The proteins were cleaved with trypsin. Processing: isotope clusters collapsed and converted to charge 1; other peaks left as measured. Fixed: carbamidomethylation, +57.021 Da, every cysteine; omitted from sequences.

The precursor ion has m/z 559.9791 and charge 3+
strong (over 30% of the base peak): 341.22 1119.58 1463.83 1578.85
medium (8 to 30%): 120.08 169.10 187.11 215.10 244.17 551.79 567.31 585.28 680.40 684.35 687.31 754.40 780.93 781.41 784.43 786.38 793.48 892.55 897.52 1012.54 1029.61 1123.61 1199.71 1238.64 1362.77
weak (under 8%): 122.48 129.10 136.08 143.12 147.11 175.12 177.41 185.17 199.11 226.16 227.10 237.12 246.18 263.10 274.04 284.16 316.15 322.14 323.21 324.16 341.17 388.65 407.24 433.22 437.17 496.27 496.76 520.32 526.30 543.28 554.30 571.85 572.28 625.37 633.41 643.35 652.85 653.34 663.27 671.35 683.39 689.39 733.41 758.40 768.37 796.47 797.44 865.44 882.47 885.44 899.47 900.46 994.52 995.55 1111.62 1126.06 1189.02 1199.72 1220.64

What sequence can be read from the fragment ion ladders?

Precursor: m/z 559.9791; charge: 3+; neutral mass: 1676.915 Da.

y-ion series, C-terminus onward, starting at 19.018 (water plus a proton):
y1 147.11: +128.09 = K
y2 244.17: +97.06 = P
y3 341.22: +97.05 = P
y5 567.31: +226.09 = a gap (could be E + P, in either order)
y6 680.40: +113.09 = L/I
y7 793.48: +113.08 = L/I
y8 892.55: +99.07 = V
y9 1029.61: +137.06 = H
y11 1199.71: +170.10 = a gap (could be A + V, or G + L/I, in either order)
y12 1362.77: +163.06 = Y
y13 1463.83: +101.06 = T
y14 1578.85: +115.02 = D
Between the last y ion and the whole peptide (MH+): 99.07 = V

b-ion ladder, read starting at the N-terminus, from a single proton (1.007):
b2 215.10: +214.09 = a gap (could be D + V, in either order)
b3 316.15: +101.05 = T
b 786.38: +470.23 = unidentified residues
b 885.44: +99.06 = V
b 1111.62: +226.18 = a mass that would fit L/I + L/I

So far the sequence reads VDTY{170.10}HVLL{226.09}PPK, with masses in place of the unread parts. L stands for leucine or isoleucine, which have the same mass.

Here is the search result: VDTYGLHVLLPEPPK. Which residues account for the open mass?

170.10: GL, 170.106 by calculation
226.09: PE, 226.095 by calculation
Calculated mass 1676.914 Da; observed 1676.915 Da.

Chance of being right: 0.99
Explained peaks: 129.10 [y1-H2O+], 136.08 [immonium Y], 147.11 [y1+], 187.11 [a2+], 199.11 [int. PE-CO], 215.10 [b2+], 226.16 [y2-H2O+], 227.10 [int. PE], 244.17 [y2+], 284.16 [y5++], 316.15 [b3+], 322.14 [int. TYG], 323.21 [y3-H2O+], 324.16 [int. PEP], 341.22 [y3+], 407.24 [int. GLHV], 437.17 [int. DTYG], 567.31 [y5+], 571.85 [y10++], 680.40 [y6+], 768.37 [b7-H2O+], 780.93 [y14-H2O++], 781.41 [y14-NH3++], 786.38 [b7+], 793.48 [y7+], 885.44 [b8+], 892.55 [y8+], 1029.61 [y9+], 1111.62 [b10+], 1199.71 [y11+], 1362.77 [y12+], 1463.83 [y13+], 1578.85 [y14+]